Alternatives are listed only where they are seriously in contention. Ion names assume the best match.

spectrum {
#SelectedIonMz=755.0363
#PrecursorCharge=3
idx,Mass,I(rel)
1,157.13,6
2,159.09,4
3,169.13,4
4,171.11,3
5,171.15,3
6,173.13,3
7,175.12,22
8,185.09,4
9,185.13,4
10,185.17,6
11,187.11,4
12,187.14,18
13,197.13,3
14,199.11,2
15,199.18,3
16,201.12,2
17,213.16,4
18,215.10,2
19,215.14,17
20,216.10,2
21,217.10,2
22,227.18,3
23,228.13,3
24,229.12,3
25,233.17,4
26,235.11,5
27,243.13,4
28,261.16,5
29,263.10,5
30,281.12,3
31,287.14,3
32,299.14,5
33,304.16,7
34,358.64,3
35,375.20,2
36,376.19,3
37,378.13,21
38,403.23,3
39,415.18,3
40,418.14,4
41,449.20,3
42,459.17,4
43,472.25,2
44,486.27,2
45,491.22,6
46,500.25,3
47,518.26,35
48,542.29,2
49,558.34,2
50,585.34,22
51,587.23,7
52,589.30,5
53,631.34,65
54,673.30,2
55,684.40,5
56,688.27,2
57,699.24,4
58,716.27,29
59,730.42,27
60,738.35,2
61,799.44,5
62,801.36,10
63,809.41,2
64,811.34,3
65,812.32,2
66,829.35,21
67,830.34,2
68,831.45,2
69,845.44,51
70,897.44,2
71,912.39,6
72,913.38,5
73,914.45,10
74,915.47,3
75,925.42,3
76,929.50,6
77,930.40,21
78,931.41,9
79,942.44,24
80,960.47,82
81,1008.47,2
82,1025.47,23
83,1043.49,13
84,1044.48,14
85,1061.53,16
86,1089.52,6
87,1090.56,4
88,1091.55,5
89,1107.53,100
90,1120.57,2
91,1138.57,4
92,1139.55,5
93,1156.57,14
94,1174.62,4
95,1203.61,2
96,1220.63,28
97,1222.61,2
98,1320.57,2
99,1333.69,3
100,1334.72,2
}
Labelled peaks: TP-CO internal = 171.11, y1 = 175.12, PS internal = 185.09, VL-CO internal = 185.17, DV-CO internal = 187.11, a2 = 187.14, b2-H2O = 197.13, TP internal = 199.11, LL-CO internal = 199.18, LS[Formyl]-CO internal = 201.12, VL internal = 213.16, DV internal = 215.10, b2 = 215.14, LL internal = 227.18, LS[Formyl] internal = 229.12, LF-CO internal = 233.17, FD-CO internal = 235.11, EL internal = 243.13, LF internal = 261.16, FD internal = 263.10, PSN-H2O internal = 281.12, y2-NH3 = 287.14, PSN internal = 299.14, y2 = 304.16, LFD internal = 376.19, FDD internal = 378.13, y3 = 403.23, C[Carbamidomethyl]QE internal = 418.14, PSNC[Carbamidomethyl] internal = 459.17, LFDD internal = 491.22, y4-H2O = 500.25, y4 = 518.26, PSNC[Carbamidomethyl]Q internal = 587.23, y5 = 631.34, b6 = 673.30, PSNC[Carbamidomethyl]QE internal = 716.27, y6 = 730.42, b7 = 801.36, y7 = 845.44, b8-H2O = 912.39, b8-NH3 = 913.38, b8 = 930.40, y8 = 960.47, b9-H2O = 1025.47, b9 = 1043.49, y9-H2O = 1089.52, y9 = 1107.53, b10-H2O = 1138.57, b10-NH3 = 1139.55, b10 = 1156.57, y10 = 1220.63
Sequence: LTPSNC[Carbamidomethyl]QELLFDDVLS[Formyl]VER [fairly high, 90%]
Mods: carbamidomethylation on C6 and formylation on S16
Molecular formula: C97H155N25O35S
Error: +1.4 ppm
Matched intensity: 75%
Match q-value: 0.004
Measured neutral mass: 2262.087 Da
Order not fixed by the main ion series: L1-T2, P3-C6

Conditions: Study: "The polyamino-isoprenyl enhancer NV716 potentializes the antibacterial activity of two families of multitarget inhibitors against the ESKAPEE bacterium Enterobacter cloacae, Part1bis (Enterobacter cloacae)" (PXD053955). Biological source: Enterobacter cloacae. Sample details: strain: ATCC 23355; material: cell lysate; extract: streptavidin enrichment of click-labelled proteins. Digestion enzyme: trypsin. Note that the instrument was Q Exactive Plus. Peaks come from MaxQuant's processed lists, in which most multiply charged fragments are given as 1+.